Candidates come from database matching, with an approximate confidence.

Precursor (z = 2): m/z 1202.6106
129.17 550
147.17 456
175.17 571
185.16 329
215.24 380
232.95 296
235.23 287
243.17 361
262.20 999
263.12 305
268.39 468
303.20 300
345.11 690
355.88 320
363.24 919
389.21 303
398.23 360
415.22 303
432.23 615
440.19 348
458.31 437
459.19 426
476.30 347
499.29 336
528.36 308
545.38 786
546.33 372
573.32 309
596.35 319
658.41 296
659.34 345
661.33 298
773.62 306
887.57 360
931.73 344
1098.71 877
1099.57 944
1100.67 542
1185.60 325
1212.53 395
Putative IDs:
1. M[Oxidation]NTISILSTTDLPAAWQIEQR - very likely, 90%
Theoretical neutral mass: 2403.2104 Da; Precursor mass error: -1.6 ppm; Matched intensity: 42%; Precursor neutral mass: 2403.207 Da; Residues the ladder does not order: M1-N2, S5-L12, P13-Q17
Ion assignments:
175.17: y1+ +R
303.20: y2+ +Q
432.23: y3+ +E
545.38: y4+ +I
1098.71: y9+
262.20: b2+ +M[Oxidation]N
363.24: b3+ +T
476.30: b4+ +I
345.11: b3-H2O+
458.31: b4-H2O+
658.41: b6-H2O+
659.34: b6-NH3+
546.33: y4+ isotope

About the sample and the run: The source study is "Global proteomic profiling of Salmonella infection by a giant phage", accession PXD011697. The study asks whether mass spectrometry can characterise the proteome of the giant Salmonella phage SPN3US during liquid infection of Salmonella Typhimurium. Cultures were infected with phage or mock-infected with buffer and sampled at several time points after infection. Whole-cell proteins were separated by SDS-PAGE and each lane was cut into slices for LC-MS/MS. Sample conditions: organism: Salmonella enterica serovar Typhimurium; material: cells; medium: M9CA medium with glucose. The peptides result from digestion with trypsin. Acquired on Orbitrap Fusion Lumos. Expect fragment mass errors of up to 0.5 m/z.